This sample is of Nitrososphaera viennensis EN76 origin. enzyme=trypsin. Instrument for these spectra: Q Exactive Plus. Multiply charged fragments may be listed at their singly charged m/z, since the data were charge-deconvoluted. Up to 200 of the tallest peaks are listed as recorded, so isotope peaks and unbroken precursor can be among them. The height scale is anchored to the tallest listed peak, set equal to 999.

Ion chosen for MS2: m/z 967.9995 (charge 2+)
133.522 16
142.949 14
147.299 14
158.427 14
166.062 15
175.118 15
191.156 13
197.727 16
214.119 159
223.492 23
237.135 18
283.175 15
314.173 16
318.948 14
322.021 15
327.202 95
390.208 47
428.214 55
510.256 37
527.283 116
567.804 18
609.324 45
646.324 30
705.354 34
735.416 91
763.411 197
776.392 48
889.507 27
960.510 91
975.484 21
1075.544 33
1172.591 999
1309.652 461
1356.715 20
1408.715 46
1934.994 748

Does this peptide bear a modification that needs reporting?
None to report.

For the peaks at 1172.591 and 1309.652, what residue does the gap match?
The spacing comes out at 137.061. That corresponds to histidine (H), residue mass 137.059.

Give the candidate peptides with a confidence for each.
VNLAEVHPDAIASVESQR
How sure: secure, 99%

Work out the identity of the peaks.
{"175.118": "y1", "214.119": "b2", "237.135": "internal-VH", "314.173": "internal-LAE", "327.202": "b3", "390.208": "y3", "428.214": "internal-NLAE", "510.256": "b5-NH3", "527.283": "b5", "609.324": "b6-NH3", "646.324": "y12-H2O++", "705.354": "y6", "735.416": "a7", "763.411": "b7", "776.392": "y7", "960.510": "y9", "975.484": "b9", "1075.544": "y10", "1172.591": "y11", "1309.652": "y12", "1408.715": "y13", "1934.994": "parent"}

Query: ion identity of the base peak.
You are looking at y11 at m/z 1172.591, which corresponds to the last 11 residues (PDAIASVESQR), charge 1+.

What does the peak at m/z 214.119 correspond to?
The ion at m/z 214.119 is b2, corresponding to the first 2 residues (VN), charge 1+.